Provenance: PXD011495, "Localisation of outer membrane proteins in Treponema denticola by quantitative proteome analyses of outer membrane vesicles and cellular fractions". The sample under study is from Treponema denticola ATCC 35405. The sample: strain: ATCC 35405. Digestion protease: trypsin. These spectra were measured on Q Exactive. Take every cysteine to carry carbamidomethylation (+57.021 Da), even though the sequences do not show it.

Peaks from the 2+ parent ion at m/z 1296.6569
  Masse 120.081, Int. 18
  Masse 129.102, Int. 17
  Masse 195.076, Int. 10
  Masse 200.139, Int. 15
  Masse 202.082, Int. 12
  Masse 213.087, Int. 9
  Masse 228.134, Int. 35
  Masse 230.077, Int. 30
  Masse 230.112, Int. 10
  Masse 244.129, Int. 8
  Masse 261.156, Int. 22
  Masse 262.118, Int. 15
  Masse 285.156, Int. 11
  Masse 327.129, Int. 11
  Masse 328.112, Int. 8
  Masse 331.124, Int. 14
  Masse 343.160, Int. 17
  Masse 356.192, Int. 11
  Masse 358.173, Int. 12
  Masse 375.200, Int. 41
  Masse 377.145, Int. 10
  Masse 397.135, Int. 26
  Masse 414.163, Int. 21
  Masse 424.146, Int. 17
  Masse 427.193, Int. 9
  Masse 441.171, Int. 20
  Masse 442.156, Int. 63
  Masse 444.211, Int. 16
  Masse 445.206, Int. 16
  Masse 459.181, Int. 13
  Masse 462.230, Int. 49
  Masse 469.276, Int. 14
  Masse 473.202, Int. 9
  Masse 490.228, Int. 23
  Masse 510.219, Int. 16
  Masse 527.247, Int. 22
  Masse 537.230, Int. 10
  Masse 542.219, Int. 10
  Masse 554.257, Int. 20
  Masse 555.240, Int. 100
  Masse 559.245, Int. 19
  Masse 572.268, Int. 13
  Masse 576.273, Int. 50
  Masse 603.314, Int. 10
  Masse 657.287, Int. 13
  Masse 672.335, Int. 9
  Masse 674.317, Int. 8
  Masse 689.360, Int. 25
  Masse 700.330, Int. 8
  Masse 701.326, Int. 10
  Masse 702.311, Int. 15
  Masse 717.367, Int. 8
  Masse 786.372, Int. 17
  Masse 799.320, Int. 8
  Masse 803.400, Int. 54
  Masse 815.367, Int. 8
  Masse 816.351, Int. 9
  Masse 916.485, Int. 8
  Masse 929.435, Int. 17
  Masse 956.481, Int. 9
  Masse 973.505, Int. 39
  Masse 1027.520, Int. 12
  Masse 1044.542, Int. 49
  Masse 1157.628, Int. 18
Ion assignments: Imm-F = 120.081, y1-H2O = 129.102, internal-NL-CO = 200.139, internal-NS = 202.082, b2-NH3 = 213.087, internal-NL = 228.134, internal-DN = 230.077, b2 = 230.112, y2-NH3 = 244.129, y2 = 261.156, internal-FN = 262.118, internal-GIN = 285.156, b3-H2O = 327.129, b3-NH3 = 328.112, internal-TDN = 331.124, internal-DNL = 343.160, internal-AGIN = 356.192, y3-NH3 = 358.173, y3 = 375.200, internal-DFN = 377.145, b4-H2O = 441.171, b4-NH3 = 442.156, internal-TDNL = 444.211, y4-NH3 = 445.206, b4 = 459.181, y4 = 462.230, internal-DNLF = 490.228, b5-H2O = 554.257, b5-NH3 = 555.240, y5-NH3 = 559.245, b5 = 572.268, y5 = 576.273, y6-NH3 = 672.335, y6 = 689.360, b6-H2O = 701.326, b6-NH3 = 702.311, y7-NH3 = 786.372, y7 = 803.400, b7-H2O = 815.367, b7-NH3 = 816.351, y8 = 916.485, b8-NH3 = 929.435, y9-NH3 = 956.481, y9 = 973.505, y10-NH3 = 1027.520, y10 = 1044.542, y11 = 1157.628
Ranked matches:
* QTDNLFNLDFNLIAGINLNSNNK: high, 99%
Elemental formula: C113H178N32O38
Monoisotopic mass: 2591.2980 Da
Precursor error: +0.5 ppm
Share of listed intensity explained: 83%
Backbone bonds with an ion: 13 of 22
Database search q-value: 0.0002
Protein: Outer membrane protein beta-barrel domain-containing protein (TDE_2508, Q73JV3)
Position in protein: 153-175
Species: Treponema denticola
Measured neutral mass: 2591.299 Da
Stretches of unproven order: Q1-T2, D3-N4, F6-L12, N22-K23